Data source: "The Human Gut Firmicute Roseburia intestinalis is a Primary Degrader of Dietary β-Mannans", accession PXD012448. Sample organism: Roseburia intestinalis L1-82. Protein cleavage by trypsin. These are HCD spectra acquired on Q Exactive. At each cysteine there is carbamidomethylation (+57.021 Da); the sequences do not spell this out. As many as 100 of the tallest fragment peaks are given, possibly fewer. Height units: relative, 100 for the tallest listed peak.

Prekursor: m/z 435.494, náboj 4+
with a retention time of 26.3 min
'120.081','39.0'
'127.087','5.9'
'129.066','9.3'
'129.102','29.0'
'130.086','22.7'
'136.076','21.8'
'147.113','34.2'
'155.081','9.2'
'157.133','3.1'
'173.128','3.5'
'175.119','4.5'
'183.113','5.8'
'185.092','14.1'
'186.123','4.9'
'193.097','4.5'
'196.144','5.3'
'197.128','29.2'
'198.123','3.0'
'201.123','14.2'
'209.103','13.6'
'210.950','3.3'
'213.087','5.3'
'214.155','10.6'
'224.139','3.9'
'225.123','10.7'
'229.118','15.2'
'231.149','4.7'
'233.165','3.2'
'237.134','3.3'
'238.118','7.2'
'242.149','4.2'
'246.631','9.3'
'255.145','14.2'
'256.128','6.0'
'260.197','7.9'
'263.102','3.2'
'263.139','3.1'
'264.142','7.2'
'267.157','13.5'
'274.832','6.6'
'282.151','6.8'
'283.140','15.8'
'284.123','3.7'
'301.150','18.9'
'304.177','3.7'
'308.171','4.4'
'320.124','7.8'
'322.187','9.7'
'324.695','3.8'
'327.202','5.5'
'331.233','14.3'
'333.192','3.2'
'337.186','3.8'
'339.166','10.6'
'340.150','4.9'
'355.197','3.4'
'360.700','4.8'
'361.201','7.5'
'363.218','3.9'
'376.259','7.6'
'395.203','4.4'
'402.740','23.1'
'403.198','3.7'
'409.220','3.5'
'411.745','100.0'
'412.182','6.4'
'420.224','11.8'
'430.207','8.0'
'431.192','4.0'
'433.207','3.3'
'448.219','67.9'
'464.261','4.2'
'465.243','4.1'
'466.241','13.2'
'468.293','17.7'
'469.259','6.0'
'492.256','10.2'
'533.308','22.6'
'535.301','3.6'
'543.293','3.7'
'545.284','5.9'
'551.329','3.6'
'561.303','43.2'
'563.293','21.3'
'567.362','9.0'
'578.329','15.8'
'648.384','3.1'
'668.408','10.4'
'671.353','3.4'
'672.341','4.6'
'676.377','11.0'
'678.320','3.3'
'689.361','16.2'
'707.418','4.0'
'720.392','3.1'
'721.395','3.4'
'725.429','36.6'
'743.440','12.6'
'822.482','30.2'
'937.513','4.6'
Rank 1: KGDFIQIDPGTVHAIK (confidence 0.99)
Mods: none; Elemental formula: C79H127N21O23; Calculated mass: 1737.9414 Da; Intensity explained: 72%; Cleavages seen: 14 of 15; Neutral mass: 1737.947 Da
Peak identities: 147.11: y1 +K, 260.20: y2 +I, 331.23: y3 +A, 468.29: y4 +H, 567.36: y5 +V, 668.41: y6 +T, 725.43: y7 +G, 363.22: y7^2+, 822.48: y8 +P, 411.75: y8^2+, 274.83: y8^3+, 937.51: y9 +D, 469.26: y9^2+, 186.12: b2 +KG, 301.15: b3 +D, 448.22: b4 +F, 561.30: b5 +I, 689.36: b6 +Q, 129.10: y1-18, 130.09: y1-17, 707.42: y7-18, 402.74: y8-18^2+, 283.14: b3-18, 284.12: b3-17, 430.21: b4-18, 431.19: b4-17, 543.29: b5-18, 671.35: b6-18, 672.34: b6-17, 420.22: a4, 533.31: a5, 127.09: int(PG-28), 155.08: int(PG), 173.13: int(TV-28), 183.11: int(TV-18), 185.09: int(DP-28), 201.12: int(TV), 209.10: int(HA), 213.09: int(DP), 214.16: int(IQ-28), 229.12: int(ID), 237.13: int(VH), 238.12: int(PGT-18), 242.15: int(IQ), 256.13: int(PGT), 263.10: int(DF), 308.17: int(VHA), 320.12: int(GDF), 322.19: int(HAI), 355.20: int(PGTV), 395.20: int(GTVH), 409.22: int(TVHA), 433.21: int(GDFI), 492.26: int(PGTVH), 563.29: int(PGTVHA), 120.08: F immonium